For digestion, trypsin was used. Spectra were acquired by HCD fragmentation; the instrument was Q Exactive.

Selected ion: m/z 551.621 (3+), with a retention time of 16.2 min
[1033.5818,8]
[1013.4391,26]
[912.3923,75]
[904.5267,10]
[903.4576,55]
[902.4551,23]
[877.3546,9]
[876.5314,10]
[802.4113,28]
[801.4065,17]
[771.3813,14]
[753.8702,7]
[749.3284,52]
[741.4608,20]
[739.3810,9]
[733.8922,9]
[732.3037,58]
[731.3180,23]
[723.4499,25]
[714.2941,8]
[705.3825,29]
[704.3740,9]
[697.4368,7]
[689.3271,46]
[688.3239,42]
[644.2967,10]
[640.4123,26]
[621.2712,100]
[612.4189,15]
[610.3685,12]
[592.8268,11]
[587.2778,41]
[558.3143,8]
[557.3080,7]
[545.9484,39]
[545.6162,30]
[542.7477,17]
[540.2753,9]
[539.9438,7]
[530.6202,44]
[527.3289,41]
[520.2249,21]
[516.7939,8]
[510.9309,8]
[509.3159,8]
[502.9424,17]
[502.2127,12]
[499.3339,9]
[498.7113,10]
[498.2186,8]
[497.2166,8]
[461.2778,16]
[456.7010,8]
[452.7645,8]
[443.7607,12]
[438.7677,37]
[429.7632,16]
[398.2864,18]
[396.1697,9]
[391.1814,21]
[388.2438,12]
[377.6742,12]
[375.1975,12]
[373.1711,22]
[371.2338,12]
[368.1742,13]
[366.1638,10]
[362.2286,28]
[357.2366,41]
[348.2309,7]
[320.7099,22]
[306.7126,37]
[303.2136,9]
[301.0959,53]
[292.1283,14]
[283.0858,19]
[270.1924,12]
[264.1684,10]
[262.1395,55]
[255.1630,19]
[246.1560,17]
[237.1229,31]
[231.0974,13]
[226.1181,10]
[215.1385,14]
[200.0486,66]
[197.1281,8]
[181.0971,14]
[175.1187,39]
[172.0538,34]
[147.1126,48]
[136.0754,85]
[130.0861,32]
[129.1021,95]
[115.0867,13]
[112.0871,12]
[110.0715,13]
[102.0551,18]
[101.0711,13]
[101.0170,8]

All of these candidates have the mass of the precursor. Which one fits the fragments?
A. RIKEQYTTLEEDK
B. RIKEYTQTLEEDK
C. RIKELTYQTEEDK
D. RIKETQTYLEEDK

RIKELTYQTEEDK, option C. Ion types: b and y; matched: 9 for A, 9 for B, 21 for C and 9 for D.

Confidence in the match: 99%
Peak assignments: 621.2712 [y5], 129.1021 [y1-H2O], 136.0754 [immonium Y], 912.3923 [y7], 732.3037 [y6-NH3], 262.1395 [y2], 749.3284 [y6], 147.1126 [y1], 527.3289 [b4], 545.9484 [precursor-NH3+++], 130.0861 [y1-NH3], 545.6162 [precursor-H2O+++], 362.2286 [b6-H2O++], 640.4123 [b5], 1013.4391 [y8], 723.4499 [b6-H2O], 731.3180 [y6-H2O], 373.1711 [y3-H2O], 320.7099 [b5++], 520.2249 [y4], 391.1814 [y3], 741.4608 [b6], 255.1630 [b4-H2O++], 102.0551 [immonium E], 398.2864 [b3], 612.4189 [a5], 292.1283 [internal-YQ], 215.1385 [internal-LT], 231.0974 [internal-TE], 101.0711 [immonium Q], 371.2338 [b6++], 443.7607 [b7-H2O++], 112.0871 [immonium R-NH3], 270.1924 [b2], 502.2127 [y4-H2O], 498.7113 [y8-NH3++], 264.1684 [b4++], 876.5314 [a7], 904.5267 [b7], 366.1638 [y6-H2O++], 499.3339 [a4], 456.7010 [y7++], 498.2186 [y8-H2O++], 197.1281 [internal-LT-H2O], 509.3159 [b4-H2O], 516.7939 [b8++], 558.3143 [b9-H2O++], 452.7645 [b7++], 753.8702 [b12++]